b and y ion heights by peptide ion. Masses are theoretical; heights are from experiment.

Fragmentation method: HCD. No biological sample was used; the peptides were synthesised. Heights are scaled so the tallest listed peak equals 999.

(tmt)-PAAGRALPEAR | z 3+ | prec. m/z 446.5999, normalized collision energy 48
#1 (246.1561 : 999) = y2
#2 (175.1190 : 789) = y1
#3 (398.2601 : 340) = b2
#4 (472.2514 : 330) = y4
#5 (341.7135 : 260) = b5²⁺
#6 (469.2972 : 220) = b3
#7 (433.7741 : 150) = b7²⁺
#8 (377.2321 : 140) = b6²⁺
#9 (526.3187 : 130) = b4
#10 (656.3726 : 110) = y6
#11 (375.1987 : 80) = y3
#12 (585.3355 : 80) = y5
#13 (236.6293 : 40) = y4²⁺
#14 (546.8218 : 40) = b9²⁺
#15 (682.4198 : 40) = b5
#16 (470.7698 : 20) = y9²⁺
#17 (482.3005 : 20) = b8²⁺
#18 (506.2883 : 20) = y10²⁺

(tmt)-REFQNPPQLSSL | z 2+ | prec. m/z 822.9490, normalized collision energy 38
#1 (613.8276 : 999) = b8²⁺
#2 (501.2719 : 749) = b6²⁺
#3 (904.4838 : 749) = b5
#4 (741.4141 : 390) = y7
#5 (670.3696 : 260) = b9²⁺
#6 (549.7983 : 240) = b7²⁺
#7 (790.4409 : 180) = b4
#8 (713.8857 : 150) = b10²⁺
#9 (219.1339 : 140) = y2
#10 (644.3614 : 100) = y6
#11 (1226.6479 : 100) = b8
#12 (386.2713 : 90) = b1
#13 (515.3139 : 70) = b2
#14 (662.3823 : 70) = b3
#15 (132.1019 : 60) = y1
#16 (1001.5366 : 60) = b6
#17 (757.4017 : 50) = b11²⁺
#18 (306.1660 : 30) = y3
#19 (1339.7321 : 20) = b9

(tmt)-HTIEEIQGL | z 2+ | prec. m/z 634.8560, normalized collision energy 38
#1 (839.4460 : 999) = b5
#2 (420.2267 : 599) = b5²⁺
#3 (355.7054 : 400) = b4²⁺
#4 (710.4034 : 380) = b4
#5 (468.2768 : 320) = b2
#6 (581.3608 : 250) = b3
#7 (367.2291 : 210) = b1
#8 (952.5301 : 190) = b6
#9 (132.1019 : 160) = y1
#10 (189.1234 : 100) = y2
#11 (317.1819 : 60) = y3
#12 (476.7687 : 30) = b6²⁺
#13 (1080.5887 : 20) = b7
#14 (569.3087 : 10) = b8²⁺

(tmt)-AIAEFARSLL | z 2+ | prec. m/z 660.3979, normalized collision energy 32
#1 (494.7925 : 999) = b7²⁺
#2 (301.2073 : 859) = b1
#3 (614.3711 : 779) = b4
#4 (594.8505 : 579) = b9²⁺
#5 (414.2914 : 559) = b2
#6 (906.5043 : 450) = y8
#7 (706.4246 : 430) = y6
#8 (1019.5884 : 390) = y9
#9 (538.3085 : 370) = b8²⁺
#10 (761.4395 : 370) = b5
#11 (485.3285 : 270) = b3
#12 (832.4766 : 220) = b6
#13 (835.4672 : 150) = y7
#14 (245.1860 : 130) = y2
#15 (559.3562 : 60) = y5
#16 (132.1019 : 50) = y1
#17 (488.3191 : 50) = y4
#18 (332.2180 : 30) = y3